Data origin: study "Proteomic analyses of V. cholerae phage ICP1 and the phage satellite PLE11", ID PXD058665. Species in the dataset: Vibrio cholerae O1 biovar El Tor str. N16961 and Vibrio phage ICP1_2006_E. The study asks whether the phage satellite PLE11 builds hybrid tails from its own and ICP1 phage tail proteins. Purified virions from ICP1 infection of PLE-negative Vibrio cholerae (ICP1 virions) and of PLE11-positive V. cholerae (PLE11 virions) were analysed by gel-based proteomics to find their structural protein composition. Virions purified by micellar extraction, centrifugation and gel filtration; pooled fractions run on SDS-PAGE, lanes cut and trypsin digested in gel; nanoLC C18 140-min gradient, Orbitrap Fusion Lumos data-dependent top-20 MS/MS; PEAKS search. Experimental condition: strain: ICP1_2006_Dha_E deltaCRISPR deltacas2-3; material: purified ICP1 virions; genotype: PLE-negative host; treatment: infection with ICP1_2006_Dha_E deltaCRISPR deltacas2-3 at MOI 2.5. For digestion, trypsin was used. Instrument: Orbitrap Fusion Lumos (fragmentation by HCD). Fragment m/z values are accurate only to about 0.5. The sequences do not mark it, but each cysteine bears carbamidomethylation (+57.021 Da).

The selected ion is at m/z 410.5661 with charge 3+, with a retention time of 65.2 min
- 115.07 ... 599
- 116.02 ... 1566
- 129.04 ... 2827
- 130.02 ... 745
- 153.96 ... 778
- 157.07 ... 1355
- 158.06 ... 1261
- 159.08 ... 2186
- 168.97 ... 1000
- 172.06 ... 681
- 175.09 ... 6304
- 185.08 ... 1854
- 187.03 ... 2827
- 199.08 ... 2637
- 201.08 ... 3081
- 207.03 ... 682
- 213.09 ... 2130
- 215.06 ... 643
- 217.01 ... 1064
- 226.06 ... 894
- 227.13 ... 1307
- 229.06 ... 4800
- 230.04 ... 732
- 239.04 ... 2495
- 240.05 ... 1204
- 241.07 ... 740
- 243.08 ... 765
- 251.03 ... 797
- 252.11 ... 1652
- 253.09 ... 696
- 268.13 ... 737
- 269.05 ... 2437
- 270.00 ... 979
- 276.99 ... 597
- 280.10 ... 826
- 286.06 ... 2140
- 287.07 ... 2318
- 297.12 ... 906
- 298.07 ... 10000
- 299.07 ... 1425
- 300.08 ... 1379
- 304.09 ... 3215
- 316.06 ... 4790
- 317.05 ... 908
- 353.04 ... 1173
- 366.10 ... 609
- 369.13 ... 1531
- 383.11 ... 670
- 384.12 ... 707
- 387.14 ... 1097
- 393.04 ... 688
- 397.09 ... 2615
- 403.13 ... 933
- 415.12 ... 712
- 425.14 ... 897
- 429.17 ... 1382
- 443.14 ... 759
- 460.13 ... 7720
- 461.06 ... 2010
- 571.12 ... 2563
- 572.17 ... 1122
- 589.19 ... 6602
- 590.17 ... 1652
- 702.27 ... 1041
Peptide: VESVLIEGVER
Probability: 0.99
Theoretical neutral mass: 1228.6663 Da | Precursor mass error: +8.2 ppm | Bonds covered: 9 of 10 | Protein: Conserved structural protein (ORF84, F1D1A6)
Annotated peaks:
| m/z | ion |
|---|---|
| 157.07 | y1-H2O |
| 175.09 | y1 |
| 201.08 | a2 |
| 229.06 | b2 |
| 286.06 | y2-H2O or y5-H2O 2+ |
| 287.07 | y2-NH3 |
| 298.07 | b3-H2O |
| 304.09 | y2 |
| 316.06 | b3 |
| 387.14 | a4 |
| 403.13 | y3 |
| 415.12 | b4 |
| 443.14 | y4-NH3 |
| 460.13 | y4 |
| 461.06 | y4 13C |
| 589.19 | y5 |
| 590.17 | y5 13C |
| 702.27 | y6 |